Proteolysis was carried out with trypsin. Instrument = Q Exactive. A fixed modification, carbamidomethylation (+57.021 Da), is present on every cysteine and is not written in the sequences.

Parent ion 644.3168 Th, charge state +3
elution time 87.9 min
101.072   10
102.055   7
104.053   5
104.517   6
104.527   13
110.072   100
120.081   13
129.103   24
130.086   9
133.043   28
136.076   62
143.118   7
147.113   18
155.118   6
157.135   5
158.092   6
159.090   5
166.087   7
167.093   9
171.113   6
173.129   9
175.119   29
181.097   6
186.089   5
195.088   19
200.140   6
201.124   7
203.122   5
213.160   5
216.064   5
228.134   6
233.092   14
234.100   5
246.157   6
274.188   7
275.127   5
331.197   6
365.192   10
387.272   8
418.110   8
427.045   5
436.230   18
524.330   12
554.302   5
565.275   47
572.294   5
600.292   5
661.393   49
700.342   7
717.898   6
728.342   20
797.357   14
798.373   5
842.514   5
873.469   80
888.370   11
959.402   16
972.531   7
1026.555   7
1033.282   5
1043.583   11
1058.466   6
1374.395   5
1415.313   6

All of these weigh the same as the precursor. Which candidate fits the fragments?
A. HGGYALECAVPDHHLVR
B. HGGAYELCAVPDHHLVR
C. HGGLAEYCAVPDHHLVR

Option C: HGGLAEYCAVPDHHLVR.

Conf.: 0.99
Peaks accounted for: y1+ = 175.119 | y2+ = 274.188 | y3+ = 387.272 | y4+ = 524.330 | y5+ = 661.393 | y5++ = 331.197 | y7+ = 873.469 | y8+ = 972.531 | y9+ = 1043.583 | b2+ = 195.088 | b4+ = 365.192 | b5+ = 436.230 | b6+ = 565.275 | b7+ = 728.342 | b8+ = 888.370 | b9+ = 959.402 | b10+ = 1058.466 | y1-NH3+ = 158.092 | y9-NH3+ = 1026.555 | b3-H2O+ = 234.100 | a2+ = 167.093 | a7+ = 700.342 | internal-GL-CO = 143.118 | internal-GL = 171.113 | internal-LV = 213.160 | internal-GGL = 228.134 | internal-HH = 275.127 | internal-PDHHL = 600.292 | imm E = 102.055 | imm H = 110.072 | imm C(cam) = 133.043 | imm Y = 136.076